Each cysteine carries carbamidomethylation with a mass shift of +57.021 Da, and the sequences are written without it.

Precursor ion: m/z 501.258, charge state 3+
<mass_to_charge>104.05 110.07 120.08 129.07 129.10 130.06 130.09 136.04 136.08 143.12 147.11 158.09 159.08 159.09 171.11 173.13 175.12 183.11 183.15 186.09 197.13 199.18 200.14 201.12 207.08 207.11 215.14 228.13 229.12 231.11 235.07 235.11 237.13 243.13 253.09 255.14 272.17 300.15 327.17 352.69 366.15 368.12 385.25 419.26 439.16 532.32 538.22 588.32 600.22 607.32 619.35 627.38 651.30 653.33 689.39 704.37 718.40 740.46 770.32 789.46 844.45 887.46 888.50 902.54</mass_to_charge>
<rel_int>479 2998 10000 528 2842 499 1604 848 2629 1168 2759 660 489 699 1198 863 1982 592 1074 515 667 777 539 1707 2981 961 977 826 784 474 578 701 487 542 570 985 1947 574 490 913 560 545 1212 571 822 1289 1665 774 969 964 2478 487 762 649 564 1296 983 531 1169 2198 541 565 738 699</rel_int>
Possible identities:
- M[Dioxidation]ANNHIGISFIPR, probability 85%
Bonds covered: 9 of 12; From protein: Filamin B (FLNB, A0A671XTP3); Residues whose order the peaks leave open: M1-A2, N3-H5
Interpreted peaks: 120.08 imm. F; 110.07 imm. H; 207.08 a2+; 619.35 y5+; 789.46 y7+; 175.12 y1+; 272.17 y2+; 201.12 internal-IS; 532.32 y4+; 385.25 y3+; 171.11 internal-IG; 770.32 b7+; 143.12 internal-IG-CO; 255.14 y2-NH3+; 600.22 b5+; 207.11 internal-SF-CO; 173.13 internal-IS-CO; 136.04 a1+; 235.11 internal-SF; 902.54 y8+; 158.09 y1-NH3+; 183.11 internal-IS-H2O; 235.07 b2+; 366.15 internal-NNH; 186.09 internal-AN; 104.05 imm. M

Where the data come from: Taxon: Sparus aurata. Experimental condition: material: skin mucus; treatment: repeated net-handling. Protease used: trypsin. Spectra were acquired on Q Exactive.